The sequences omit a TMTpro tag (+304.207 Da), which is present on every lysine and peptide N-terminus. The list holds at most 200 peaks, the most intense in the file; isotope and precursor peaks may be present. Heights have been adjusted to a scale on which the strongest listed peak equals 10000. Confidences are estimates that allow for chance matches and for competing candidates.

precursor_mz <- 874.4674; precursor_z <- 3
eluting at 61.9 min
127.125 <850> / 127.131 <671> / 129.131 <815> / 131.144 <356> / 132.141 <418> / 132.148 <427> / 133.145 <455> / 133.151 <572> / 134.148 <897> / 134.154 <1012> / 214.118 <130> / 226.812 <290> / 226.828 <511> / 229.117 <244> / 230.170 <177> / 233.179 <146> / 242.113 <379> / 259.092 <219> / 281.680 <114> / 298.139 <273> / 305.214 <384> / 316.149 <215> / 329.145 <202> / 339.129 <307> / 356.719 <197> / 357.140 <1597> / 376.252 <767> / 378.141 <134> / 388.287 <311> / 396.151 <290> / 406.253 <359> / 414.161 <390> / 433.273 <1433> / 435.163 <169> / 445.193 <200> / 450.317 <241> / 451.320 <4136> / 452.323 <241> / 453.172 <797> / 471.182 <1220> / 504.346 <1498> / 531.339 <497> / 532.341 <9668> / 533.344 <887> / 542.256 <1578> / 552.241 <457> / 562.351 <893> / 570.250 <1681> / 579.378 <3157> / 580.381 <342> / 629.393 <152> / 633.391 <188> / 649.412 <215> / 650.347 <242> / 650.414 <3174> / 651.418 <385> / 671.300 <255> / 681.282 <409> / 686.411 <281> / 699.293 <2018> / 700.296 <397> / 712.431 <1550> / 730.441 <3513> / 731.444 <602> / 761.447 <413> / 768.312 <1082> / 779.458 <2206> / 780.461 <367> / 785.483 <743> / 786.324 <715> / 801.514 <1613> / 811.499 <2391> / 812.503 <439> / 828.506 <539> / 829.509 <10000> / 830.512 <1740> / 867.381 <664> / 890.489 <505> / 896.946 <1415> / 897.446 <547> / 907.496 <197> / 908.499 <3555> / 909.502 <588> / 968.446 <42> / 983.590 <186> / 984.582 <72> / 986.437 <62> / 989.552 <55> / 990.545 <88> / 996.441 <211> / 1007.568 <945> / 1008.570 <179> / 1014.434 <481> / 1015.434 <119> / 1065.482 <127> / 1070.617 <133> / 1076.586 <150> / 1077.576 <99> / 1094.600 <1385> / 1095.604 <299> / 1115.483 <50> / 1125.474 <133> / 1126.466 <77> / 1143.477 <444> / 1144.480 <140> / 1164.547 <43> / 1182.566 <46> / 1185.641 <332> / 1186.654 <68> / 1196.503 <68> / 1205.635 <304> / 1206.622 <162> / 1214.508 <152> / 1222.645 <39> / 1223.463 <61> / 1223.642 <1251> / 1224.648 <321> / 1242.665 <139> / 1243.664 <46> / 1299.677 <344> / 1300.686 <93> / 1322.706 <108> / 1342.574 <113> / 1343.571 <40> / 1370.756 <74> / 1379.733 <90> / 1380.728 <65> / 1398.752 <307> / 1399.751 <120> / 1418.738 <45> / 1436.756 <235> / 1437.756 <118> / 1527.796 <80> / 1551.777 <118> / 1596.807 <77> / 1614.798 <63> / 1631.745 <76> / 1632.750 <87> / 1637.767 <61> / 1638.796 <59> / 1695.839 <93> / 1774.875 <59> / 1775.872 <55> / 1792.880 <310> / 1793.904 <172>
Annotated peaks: y1 (451.320), y2 (579.378), y3 (650.414), y4 (779.458), y5 (908.499), y6 (1007.568), y7 (1094.600), y8 (1223.642), y9 (1322.706), y10 (1379.733), y11 (1436.756), y12 (1551.777), y14 (1695.839), y15 (1792.880), y15(2+) (896.946), b1 (376.252), b2 (433.273), b3 (532.341), b4 (629.393), b5 (730.441), b6 (829.509), b8 (983.590), b9 (1070.617), b10 (1185.641), b11 (1242.665), b12 (1299.677), b13 (1398.752), b14 (1527.796), y2-17 (562.351), y2-17(2+) (281.680), y3-17 (633.391), y4-18 (761.447), y5-18 (890.489), y6-18 (989.552), y6-17 (990.545), y7-18 (1076.586), y7-17 (1077.576), y8-18 (1205.635), y8-17 (1206.622), y11-18 (1418.738), y15-18 (1774.875), b5-18 (712.431), b6-18 (811.499), b15-18 (1596.807), a3 (504.346), a6 (801.514), a13 (1370.756), int(GGV) (214.118), int(VE) (229.117), int(PGS) (242.113), int(EE) (259.092), int(VES-18) (298.139), int(VES) (316.149), int(EAQ) (329.145), int(PGSD) (357.140), int(PGSDG) (414.161), int(ESVE) (445.193), int(PGSDGG) (471.182), intact tag (305.214), reporter (127.125), reporter (127.131), reporter (129.131), reporter (131.144), reporter (132.141), reporter (132.148), reporter (133.145), reporter (133.151), reporter (134.148), reporter (134.154), y1 13C (452.323), b3 13C (533.344), y2 13C (580.381), y3 13C (651.418), b5 13C (731.444), y4 13C (780.461), b6-18 13C (812.503), b6 13C (830.512), y15(2+) 13C (897.446), y5 13C (909.502), y6 13C (1008.570), y7 13C (1095.604), b10 13C (1186.654), y8 13C (1224.648), b11 13C (1243.664), b12 13C (1300.686), y10 13C (1380.728), b13 13C (1399.751), y11 13C (1437.756), y15-18 13C (1775.872)
First choice: AGVPTVPGSDGGVESVEEAQK - 99%
Chemical formula: C100[13C]14H187N25[15N]4O40
Monoisotopic mass: 2620.3841 Da
Error: -1.4 ppm
Backbone bonds with an ion: 20 of 20
Protein's organism: Bdellovibrio bacteriovorus
Measured neutral mass: 2620.380 Da

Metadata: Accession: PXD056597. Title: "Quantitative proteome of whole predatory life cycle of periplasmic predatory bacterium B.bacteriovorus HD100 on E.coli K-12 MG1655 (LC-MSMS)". Sampled organism(s): Bdellovibrio bacteriovorus HD100. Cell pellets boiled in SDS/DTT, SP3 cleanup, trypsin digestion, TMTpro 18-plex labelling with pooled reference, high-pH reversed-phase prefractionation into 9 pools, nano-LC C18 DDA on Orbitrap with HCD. Recorded for this sample: strain: HD100 and K-12 MG1655; material: cell pellet; genotype: wild type; medium: Ca/HEPES buffer. The protease used was trypsin. Tandem mass spectra were obtained on Orbitrap Fusion Lumos.